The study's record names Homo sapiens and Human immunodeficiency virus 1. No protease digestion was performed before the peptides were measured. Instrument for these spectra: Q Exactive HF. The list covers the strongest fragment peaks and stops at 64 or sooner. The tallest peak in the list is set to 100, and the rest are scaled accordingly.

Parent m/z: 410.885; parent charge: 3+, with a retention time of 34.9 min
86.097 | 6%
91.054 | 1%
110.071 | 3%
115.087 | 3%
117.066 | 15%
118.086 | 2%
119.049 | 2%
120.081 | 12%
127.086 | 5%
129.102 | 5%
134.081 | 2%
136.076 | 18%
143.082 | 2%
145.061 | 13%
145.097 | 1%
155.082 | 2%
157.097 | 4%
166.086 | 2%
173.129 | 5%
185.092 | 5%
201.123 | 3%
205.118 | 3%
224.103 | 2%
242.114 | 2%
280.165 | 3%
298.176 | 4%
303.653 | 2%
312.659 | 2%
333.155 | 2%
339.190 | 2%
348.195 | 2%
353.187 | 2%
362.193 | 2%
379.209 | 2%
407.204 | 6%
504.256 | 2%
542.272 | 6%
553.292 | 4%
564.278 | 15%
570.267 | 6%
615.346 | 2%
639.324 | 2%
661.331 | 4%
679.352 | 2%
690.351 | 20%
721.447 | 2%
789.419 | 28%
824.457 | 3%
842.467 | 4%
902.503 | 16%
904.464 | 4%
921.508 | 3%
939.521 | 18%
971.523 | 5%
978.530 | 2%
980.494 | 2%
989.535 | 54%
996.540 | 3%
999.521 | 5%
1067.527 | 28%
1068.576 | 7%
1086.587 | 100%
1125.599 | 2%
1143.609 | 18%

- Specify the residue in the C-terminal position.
  The residue is phenylalanine (F).

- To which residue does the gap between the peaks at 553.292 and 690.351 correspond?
  The match is histidine (H): gap 137.059, residue mass 137.059.

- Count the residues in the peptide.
  Length: 11 residues.

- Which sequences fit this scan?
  {"SGPSIVHRKCF": "99%"}

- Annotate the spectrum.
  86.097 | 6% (immonium L/I)
91.054 | 1% (n/a)
110.071 | 3% (immonium H)
115.087 | 3% (n/a)
117.066 | 15% (a2)
118.086 | 2% (n/a)
119.049 | 2% (n/a)
120.081 | 12% (immonium F)
127.086 | 5% (internal GP-28)
129.102 | 5% (n/a)
134.081 | 2% (n/a)
136.076 | 18% (n/a)
143.082 | 2% (n/a)
145.061 | 13% (b2)
145.097 | 1% (n/a)
155.082 | 2% (internal GP)
157.097 | 4% (internal PS-28)
166.086 | 2% (y1)
173.129 | 5% (internal SI-28)
185.092 | 5% (internal PS)
201.123 | 3% (internal SI)
205.118 | 3% (n/a)
224.103 | 2% (b3-18)
242.114 | 2% (b3)
280.165 | 3% (internal PSI-18)
298.176 | 4% (internal PSI)
303.653 | 2% (n/a)
312.659 | 2% (n/a)
333.155 | 2% (n/a)
339.190 | 2% (n/a)
348.195 | 2% (n/a)
353.187 | 2% (n/a)
362.193 | 2% (n/a)
379.209 | 2% (n/a)
407.204 | 6% (n/a)
504.256 | 2% (n/a)
542.272 | 6% (n/a)
553.292 | 4% (y4)
564.278 | 15% (n/a)
570.267 | 6% (n/a)
615.346 | 2% (n/a)
639.324 | 2% (n/a)
661.331 | 4% (n/a)
679.352 | 2% (n/a)
690.351 | 20% (y5)
721.447 | 2% (n/a)
789.419 | 28% (y6)
824.457 | 3% (n/a)
842.467 | 4% (n/a)
902.503 | 16% (y7)
904.464 | 4% (n/a)
921.508 | 3% (n/a)
939.521 | 18% (n/a)
971.523 | 5% (y8-18)
978.530 | 2% (n/a)
980.494 | 2% (n/a)
989.535 | 54% (y8)
996.540 | 3% (n/a)
999.521 | 5% (n/a)
1067.527 | 28% (n/a)
1068.576 | 7% (y9-18)
1086.587 | 100% (y9)
1125.599 | 2% (y10-18)
1143.609 | 18% (y10)
Further peaks fit a co-eluting peptide: YSRYPPREY (3+), giving b3 407.204 | y4 564.278 | b4 570.267 | y5 661.331 | y7 980.494 | y8 1067.527